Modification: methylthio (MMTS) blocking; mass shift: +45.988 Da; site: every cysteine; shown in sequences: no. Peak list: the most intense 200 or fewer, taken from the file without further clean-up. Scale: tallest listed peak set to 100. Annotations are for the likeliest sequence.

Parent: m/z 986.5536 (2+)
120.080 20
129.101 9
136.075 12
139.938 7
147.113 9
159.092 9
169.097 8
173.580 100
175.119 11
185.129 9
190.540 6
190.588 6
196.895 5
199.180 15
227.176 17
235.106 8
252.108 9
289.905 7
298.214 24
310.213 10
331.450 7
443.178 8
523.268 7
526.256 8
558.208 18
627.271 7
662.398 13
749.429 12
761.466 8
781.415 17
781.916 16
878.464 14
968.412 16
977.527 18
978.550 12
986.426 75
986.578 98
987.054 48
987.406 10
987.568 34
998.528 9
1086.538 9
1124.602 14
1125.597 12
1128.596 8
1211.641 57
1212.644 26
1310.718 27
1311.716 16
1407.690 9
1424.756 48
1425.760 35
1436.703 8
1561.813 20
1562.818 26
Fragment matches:
175.119  y1
523.268  y4
749.429  y6
878.464  y7
977.527  y8
1124.602  y9
1211.641  y10
1310.718  y11
1424.756  y12
1561.813  y13
781.415  y13++
227.176  b2
298.214  b3
662.398  b6
761.466  b7
978.550  b9-NH3
199.180  a2
185.129  internal LA
235.106  internal SF
252.108  internal HN
120.080  immonium F
136.075  immonium Y
781.916  y13++ 13C
1125.597  y9 13C
1212.644  y10 13C
1311.716  y11 13C
1425.760  y12 13C
1562.818  y13 13C
Candidate peptides:
1. LLALHNVSFVELLNAYR (confidence 99%)
Chemical formula: C92H146N24O24
Calculated mass: 1971.0942 Da
Bonds covered: 12 of 16
Organism: Mus musculus
Measured neutral mass: 1971.093 Da

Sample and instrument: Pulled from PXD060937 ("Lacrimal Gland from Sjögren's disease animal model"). The sample under study is from Mus musculus. Proteolytic enzyme: trypsin. Instrument = Orbitrap Fusion ETD; fragmentation = HCD.